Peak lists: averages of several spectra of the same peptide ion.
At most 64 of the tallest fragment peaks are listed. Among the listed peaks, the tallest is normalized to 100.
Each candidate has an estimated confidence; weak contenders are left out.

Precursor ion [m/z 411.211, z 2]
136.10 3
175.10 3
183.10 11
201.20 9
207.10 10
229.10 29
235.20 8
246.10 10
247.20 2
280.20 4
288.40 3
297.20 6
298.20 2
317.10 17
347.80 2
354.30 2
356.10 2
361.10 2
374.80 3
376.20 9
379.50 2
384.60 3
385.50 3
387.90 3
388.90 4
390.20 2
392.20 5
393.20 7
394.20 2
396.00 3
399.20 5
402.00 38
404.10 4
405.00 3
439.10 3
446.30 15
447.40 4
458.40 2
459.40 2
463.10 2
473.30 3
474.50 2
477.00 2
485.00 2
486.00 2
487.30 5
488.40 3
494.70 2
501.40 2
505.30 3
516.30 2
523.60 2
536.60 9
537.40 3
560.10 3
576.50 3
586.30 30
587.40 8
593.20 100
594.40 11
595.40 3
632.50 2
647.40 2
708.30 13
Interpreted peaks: 175.10: y1 | 246.10: y2 | 317.10: y3 | 446.30: y4 | 593.20: y5 | 708.30: y6 | 229.10: b2 | 376.20: b3 | 505.30: b4 | 647.40: b6 | 201.20: a2 | 402.00: p-H2O 2+ | 447.40: y4 iso1
Peptide matches:
- IDFEAAR, almost certain
Theoretical neutral mass: 820.4079 Da
Cleavages seen: 6 of 6
Residues the ladder does not order: none

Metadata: The sample comes from Schizosaccharomyces pombe. Acquired with CID fragmentation. MS2 resolution: low (0.5 m/z tolerance).